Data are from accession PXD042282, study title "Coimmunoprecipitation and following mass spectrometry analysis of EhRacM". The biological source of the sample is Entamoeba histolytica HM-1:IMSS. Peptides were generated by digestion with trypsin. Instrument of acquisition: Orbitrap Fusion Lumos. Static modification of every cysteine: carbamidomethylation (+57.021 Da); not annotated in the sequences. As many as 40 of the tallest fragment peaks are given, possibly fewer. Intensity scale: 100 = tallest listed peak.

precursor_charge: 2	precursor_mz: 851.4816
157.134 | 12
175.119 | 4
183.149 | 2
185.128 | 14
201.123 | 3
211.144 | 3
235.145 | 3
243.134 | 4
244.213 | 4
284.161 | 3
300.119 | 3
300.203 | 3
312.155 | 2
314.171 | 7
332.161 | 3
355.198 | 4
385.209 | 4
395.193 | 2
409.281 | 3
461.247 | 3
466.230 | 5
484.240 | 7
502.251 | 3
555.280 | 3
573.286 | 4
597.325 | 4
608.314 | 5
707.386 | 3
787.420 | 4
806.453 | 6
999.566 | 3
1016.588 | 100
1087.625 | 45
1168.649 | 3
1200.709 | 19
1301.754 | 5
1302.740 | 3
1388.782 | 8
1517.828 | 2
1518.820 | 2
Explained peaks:
y1 175.119
y4 461.247
y5 608.314
y6 707.386
y7 806.453
y9 1016.588
y10 1087.625
y11 1200.709
y12 1301.754
y13 1388.782
y14 1517.828
b2 185.128
b3 314.171
b5 502.251
y9-NH3 999.566
b5-H2O 484.240
b6-H2O 597.325
a2 157.134
PI-CO internal 183.149
PI internal 211.144
LE internal 243.134
PIVV internal 409.281
y14 M+1 1518.820
Candidates:
1. ALESTLAPIVVFATNR [99%]
Intensity explained: 83%
Cleavages seen: 11 of 15
From protein: RuvB-like helicase (EHI_040360, C4M2G5)